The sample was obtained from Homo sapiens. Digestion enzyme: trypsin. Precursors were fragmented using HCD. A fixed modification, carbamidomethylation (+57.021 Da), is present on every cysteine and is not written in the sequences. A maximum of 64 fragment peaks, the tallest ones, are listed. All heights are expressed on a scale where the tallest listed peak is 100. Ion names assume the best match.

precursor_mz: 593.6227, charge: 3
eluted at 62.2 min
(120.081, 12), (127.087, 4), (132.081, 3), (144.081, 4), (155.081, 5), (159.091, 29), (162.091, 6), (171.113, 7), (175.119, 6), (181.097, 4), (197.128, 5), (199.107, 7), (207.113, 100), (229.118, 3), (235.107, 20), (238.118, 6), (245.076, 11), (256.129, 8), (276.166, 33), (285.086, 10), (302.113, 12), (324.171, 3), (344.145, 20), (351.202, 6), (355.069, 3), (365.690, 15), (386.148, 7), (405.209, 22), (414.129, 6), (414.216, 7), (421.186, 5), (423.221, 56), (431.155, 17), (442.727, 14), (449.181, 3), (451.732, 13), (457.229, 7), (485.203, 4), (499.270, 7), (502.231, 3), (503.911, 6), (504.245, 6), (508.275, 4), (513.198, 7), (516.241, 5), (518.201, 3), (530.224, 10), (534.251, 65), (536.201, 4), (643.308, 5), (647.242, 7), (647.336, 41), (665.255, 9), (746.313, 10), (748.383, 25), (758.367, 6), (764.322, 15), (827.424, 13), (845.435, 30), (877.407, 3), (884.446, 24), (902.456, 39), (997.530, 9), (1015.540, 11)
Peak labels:
175.119,y1
276.166,y2
405.209,y3
534.251,y4
647.336,y5
324.171,y5^2
748.383,y6
845.435,y7
423.221,y7^2
902.456,y8
451.732,y8^2
1015.540,y9
508.275,y9^2
235.107,b2
421.186,b3
665.255,b5
764.322,b6
877.407,b7
516.241,y4-18
365.690,y6-18^2
827.424,y7-18
414.216,y7-18^2
884.446,y8-18
442.727,y8-18^2
997.530,y9-18
499.270,y9-18^2
518.201,b4-18
647.242,b5-18
746.313,b6-18
207.113,a2
127.087,int GP-28
155.081,int GP
171.113,int LG
181.097,int PT-18
199.107,int PT
229.118,int EV
238.118,int GPT-18
245.076,int DE
256.129,int GPT
302.113,int WD
344.145,int DEV
431.155,int WDE
449.181,int FWD
457.229,int DEVL
530.224,int WDEV
120.081,Imm-F
159.091,Imm-W
Leading candidate: SFWDEVLGPTLEETR
Conf.: very high
Modified residues: none; Elemental formula: C80H119N19O27; Intensity explained: 90%; Bonds covered: 12 of 14; Protein: Pleckstrin homology domain-containing family G member 6 (PLEKHG6, Q3KR16)